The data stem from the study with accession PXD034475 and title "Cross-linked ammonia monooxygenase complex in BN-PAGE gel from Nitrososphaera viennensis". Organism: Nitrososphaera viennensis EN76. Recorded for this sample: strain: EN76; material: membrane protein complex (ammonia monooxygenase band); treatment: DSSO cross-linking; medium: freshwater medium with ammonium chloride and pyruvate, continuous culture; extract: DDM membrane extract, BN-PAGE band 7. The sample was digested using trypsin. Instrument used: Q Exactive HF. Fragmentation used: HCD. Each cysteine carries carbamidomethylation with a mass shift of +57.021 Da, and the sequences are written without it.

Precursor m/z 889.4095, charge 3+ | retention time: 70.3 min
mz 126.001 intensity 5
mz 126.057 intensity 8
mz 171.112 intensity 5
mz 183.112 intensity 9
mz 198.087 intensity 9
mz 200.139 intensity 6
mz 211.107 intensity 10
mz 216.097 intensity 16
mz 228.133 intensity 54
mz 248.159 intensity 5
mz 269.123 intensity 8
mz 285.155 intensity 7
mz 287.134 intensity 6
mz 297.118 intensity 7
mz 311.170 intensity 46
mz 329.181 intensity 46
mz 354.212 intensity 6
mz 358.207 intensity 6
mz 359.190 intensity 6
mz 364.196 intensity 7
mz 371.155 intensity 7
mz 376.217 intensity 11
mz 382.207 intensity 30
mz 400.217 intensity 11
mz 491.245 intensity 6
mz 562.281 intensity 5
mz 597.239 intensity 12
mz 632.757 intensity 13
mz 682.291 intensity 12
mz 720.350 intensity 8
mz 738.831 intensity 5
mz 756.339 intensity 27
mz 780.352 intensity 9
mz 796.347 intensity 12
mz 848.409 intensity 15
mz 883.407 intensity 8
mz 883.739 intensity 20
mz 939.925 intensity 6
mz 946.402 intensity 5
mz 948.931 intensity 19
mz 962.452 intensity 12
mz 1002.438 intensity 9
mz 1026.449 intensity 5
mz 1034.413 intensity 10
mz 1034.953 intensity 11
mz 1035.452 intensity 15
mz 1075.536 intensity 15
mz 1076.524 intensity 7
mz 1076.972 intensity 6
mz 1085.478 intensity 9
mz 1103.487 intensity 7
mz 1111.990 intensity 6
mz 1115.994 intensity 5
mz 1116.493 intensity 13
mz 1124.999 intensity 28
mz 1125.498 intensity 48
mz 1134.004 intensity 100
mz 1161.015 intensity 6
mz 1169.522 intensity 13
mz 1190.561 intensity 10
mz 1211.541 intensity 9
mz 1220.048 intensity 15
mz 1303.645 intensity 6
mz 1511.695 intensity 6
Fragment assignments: 248.159 [y2+], 376.217 [y3+], 491.245 [y4+], 562.281 [y5+], 720.350 [y7+], 848.409 [y9+], 962.452 [y10+], 1075.536 [y11+], 1190.561 [y12+], 1303.645 [y13+], 948.931 [y19++], 1034.953 [y21++], 1085.478 [y22++], 1134.004 [y23++], 1169.522 [y24++], 1220.048 [y25++], 228.133 [b2+], 329.181 [b3+], 400.217 [b4+], 358.207 [y3-H2O+], 359.190 [y3-NH3+], 939.925 [y19-H2O++], 1026.449 [y21-NH3++], 1076.972 [y22-NH3++], 1124.999 [y23-H2O++], 1125.498 [y23-NH3++], 1161.015 [y24-NH3++], 1211.541 [y25-NH3++], 211.107 [b2-NH3+], 311.170 [b3-H2O+], 382.207 [b4-H2O+], 200.139 [a2+], 883.407 [p-H2O+++], 883.739 [p-NH3+++], 171.112 [AV internal], 198.087 [NT-H2O internal], 216.097 [NT internal], 269.123 [NTA-H2O internal], 285.155 [LNG internal], 287.134 [NTA internal], 371.155 [PTGD internal], 1035.452 [y21++ 13C]
Putative IDs: {"INTAPTGDGVNDAVIDLNGASAADQTK + a calcium ion in place of two protons (+37.947 Da) (site open)": "90%"}
Protein's organism: Nitrososphaera viennensis | Measured neutral mass: 2665.207 Da